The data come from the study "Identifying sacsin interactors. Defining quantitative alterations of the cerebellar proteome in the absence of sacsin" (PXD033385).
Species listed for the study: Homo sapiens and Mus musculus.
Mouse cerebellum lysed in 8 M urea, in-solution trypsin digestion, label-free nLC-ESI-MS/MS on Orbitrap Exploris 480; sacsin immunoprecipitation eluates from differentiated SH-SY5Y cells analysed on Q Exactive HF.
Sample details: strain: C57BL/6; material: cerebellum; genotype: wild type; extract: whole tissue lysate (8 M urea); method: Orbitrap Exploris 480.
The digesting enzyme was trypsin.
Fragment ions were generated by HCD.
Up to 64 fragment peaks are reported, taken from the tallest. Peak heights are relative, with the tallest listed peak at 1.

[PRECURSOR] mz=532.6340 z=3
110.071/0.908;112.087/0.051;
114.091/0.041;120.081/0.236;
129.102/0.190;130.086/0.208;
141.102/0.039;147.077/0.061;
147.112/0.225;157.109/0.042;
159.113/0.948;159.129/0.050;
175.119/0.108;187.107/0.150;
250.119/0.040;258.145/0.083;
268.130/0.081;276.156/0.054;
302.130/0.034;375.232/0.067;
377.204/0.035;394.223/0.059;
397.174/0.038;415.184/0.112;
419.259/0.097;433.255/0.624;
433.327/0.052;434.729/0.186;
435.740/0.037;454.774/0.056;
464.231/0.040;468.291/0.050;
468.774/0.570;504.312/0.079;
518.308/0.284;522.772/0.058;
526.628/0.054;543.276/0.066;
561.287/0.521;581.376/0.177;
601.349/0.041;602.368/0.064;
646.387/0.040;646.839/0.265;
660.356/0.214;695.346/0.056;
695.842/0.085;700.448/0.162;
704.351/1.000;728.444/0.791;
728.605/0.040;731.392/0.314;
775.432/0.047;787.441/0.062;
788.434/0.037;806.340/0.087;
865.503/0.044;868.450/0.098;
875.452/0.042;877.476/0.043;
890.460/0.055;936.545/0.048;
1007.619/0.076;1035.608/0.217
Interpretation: RPLTLFHAVPSTEK (99%)
PTMs: none
Molecular formula: C73H118N20O20
Calculated mass: 1594.8831 Da
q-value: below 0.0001
Protein match: Rho GTPase-activating protein 26 (Arhgap26, Q6ZQ82)
Location: 599-612
Taxon: Mus musculus
Order not fixed by the main ion series: R1-T4
Peaks accounted for: 147.112 y1 | 276.156 y2 | 377.204 y3 | 464.231 y4 | 561.287 y5 | 660.356 y6 | 731.392 y7 | 868.450 y8 | 434.729 y8^2+ | 468.291 b4 | 581.376 b5 | 728.444 b6 | 865.503 b7 | 433.255 b7^2+ | 936.545 b8 | 468.774 b8^2+ | 1035.608 b9 | 518.308 b9^2+ | 129.102 y1-H2O | 130.086 y1-NH3 | 258.145 y2-H2O | 543.276 y5-H2O | 175.119 b3-H2O^2+ | 601.349 b11-H2O^2+ | 700.448 a6 | 1007.619 a9 | 526.628 prec-H2O^3+ | 415.184 int(PSTE) | 110.071 imm. H | 112.087 imm. R-NH3 | 120.081 imm. F